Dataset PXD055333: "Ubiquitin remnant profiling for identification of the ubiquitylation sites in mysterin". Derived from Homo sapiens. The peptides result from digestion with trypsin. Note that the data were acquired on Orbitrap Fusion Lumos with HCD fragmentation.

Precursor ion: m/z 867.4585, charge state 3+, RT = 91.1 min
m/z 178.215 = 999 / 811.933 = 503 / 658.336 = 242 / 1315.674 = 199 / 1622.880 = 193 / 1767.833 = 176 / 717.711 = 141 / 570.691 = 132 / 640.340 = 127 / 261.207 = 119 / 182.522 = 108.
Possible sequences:
1. [Gln->pyro-Glu]-QQPPAVQFVPPLPEWK[GG]TSAVQR - possible, 60%
Marked peaks: {"y10++": 658.336, "y13++": 811.933, "y10": 1315.674, "y13": 1622.880}